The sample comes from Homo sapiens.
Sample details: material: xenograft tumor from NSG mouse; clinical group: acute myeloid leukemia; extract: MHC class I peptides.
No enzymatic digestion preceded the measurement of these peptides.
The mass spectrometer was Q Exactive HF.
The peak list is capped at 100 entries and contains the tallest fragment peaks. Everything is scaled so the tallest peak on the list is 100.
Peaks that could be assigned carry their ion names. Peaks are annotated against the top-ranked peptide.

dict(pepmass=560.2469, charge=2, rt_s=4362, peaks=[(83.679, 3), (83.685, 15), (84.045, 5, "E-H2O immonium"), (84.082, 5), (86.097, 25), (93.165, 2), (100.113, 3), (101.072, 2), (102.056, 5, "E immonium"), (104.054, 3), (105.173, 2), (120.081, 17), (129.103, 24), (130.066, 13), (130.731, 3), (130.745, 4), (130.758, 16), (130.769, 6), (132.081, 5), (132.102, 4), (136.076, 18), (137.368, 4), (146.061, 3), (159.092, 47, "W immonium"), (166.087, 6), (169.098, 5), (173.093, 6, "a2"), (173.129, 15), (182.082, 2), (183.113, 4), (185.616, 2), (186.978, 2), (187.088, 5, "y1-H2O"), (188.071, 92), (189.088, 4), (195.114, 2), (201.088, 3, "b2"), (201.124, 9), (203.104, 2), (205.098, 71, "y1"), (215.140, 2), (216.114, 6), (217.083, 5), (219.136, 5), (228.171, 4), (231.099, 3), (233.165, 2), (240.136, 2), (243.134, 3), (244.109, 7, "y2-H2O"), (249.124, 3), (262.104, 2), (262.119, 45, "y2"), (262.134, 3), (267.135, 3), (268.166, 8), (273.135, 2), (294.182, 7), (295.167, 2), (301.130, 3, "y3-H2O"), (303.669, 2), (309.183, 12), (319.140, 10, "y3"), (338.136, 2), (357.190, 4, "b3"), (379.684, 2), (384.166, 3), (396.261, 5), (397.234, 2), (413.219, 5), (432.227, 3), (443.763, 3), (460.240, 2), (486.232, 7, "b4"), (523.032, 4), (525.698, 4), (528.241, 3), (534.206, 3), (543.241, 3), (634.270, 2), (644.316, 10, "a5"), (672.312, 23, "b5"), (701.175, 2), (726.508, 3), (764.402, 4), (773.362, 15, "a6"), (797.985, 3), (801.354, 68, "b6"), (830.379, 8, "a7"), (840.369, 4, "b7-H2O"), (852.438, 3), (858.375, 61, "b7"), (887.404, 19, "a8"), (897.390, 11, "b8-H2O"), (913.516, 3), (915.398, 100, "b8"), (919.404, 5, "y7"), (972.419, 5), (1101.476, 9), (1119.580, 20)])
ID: AEREWEGGW
Conf.: 99%
Lower-ranked matches: none in contention
Modifications: none
Monoisotopic mass: 1118.4781 Da
Backbone bonds with an ion: 7 of 8
Residues the ladder does not order: A1-E2